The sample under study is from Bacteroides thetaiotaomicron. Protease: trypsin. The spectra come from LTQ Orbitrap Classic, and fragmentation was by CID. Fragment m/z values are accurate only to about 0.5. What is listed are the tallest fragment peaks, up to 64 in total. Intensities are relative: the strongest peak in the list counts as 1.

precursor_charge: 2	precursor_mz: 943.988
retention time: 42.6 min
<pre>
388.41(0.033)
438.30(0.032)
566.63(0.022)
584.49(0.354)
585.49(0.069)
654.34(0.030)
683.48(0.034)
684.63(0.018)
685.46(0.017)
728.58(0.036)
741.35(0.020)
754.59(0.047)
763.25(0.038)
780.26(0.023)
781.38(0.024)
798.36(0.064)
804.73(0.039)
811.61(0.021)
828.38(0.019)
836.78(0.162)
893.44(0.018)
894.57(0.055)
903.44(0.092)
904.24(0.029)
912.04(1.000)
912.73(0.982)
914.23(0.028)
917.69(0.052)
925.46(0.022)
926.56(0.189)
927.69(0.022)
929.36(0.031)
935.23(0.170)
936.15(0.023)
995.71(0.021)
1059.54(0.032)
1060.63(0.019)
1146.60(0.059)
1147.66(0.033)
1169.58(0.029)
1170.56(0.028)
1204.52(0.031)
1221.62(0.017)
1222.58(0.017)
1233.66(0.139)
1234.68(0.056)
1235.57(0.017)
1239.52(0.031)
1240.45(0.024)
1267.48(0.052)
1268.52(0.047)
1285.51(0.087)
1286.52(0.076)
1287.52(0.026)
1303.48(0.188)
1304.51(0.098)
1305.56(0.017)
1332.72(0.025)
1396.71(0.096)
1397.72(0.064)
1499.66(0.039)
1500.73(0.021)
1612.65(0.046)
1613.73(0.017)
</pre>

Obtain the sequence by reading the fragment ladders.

From precursor m/z 943.988 and charge 2+, the neutral mass comes to 1885.961 Da.

The y ladder begins at 19.018 (water plus a proton) and is read from the C-terminus:
y(n) 584.49: +565.47 = a gap (residues unknown)
y(n) 683.48: +98.99 = V
y(n) 811.61: +128.13 = K/Q
y(n) 1059.54: +247.93 = a gap, perhaps F + T, or M(+15.99) + T
y(n) 1146.60: +87.06 = S
y(n) 1233.66: +87.06 = S
y(n) 1396.71: +163.05 = Y
From the last y ion to the whole peptide (MH+): 490.26 = a gap (residues unknown)

b ions in order from the N-terminus, measured from a proton (1.007):
b(n) 654.34: +653.33 = a gap (residues unknown)
b(n) 741.35: +87.01 = S
b(n) 828.38: +87.03 = S
b(n) 929.36: +100.98 = T
b(n) 1204.52: +275.16 = a gap, perhaps F + K/Q, or K/Q + M(+15.99)
b(n) 1303.48: +98.96 = V
b(n) 1499.66: +196.18 = a gap, perhaps P + V
b(n) 1612.65: +112.99 = L/I
Beyond the last b ion, up to the whole peptide (MH+, less water): 256.31 = a mass that would fit K/Q + K/Q

Between the cleavages of b 929.36 and y 811.61, by the precursor mass: 147.01 = a mass that would fit F, or M(+15.99)

Putting the steps together: (490.26 Da)YSST(147.01 Da)(K/Q)V(196.18 Da)L(256.31 Da). This is not a full sequence. Leu and Ile weigh the same, so both are written L.

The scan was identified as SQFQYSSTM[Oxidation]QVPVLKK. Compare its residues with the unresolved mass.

SQFQ accounts for the 490.26 gap (calc. 490.218).
M[Oxidation] accounts for the 147.01 gap (calc. 147.035).
PV accounts for the 196.18 gap (calc. 196.121).
KK accounts for the 256.31 gap (calc. 256.190).
Its calculated mass is 1885.961 Da, and the precursor gives 1885.961.

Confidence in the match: confident, 99%
Fragment annotation: 584.49 is y5, 585.49 is y5+i, 654.34 is b5, 683.48 is y6, 684.63 is y6+i, 741.35 is b6, 811.61 is y7, 828.38 is b7, 836.78 is y14(2+), 929.36 is b8, 935.23 is parent-H2O(2+), 1059.54 is y9, 1060.63 is y9+i, 1146.60 is y10, 1147.66 is y10+i, 1204.52 is b10, 1233.66 is y11, 1234.68 is y11+i, 1285.51 is b11-H2O, 1303.48 is b11, 1304.51 is b11+i, 1396.71 is y12, 1397.72 is y12+i, 1499.66 is b13, 1500.73 is b13+i, 1612.65 is b14, 1613.73 is b14+i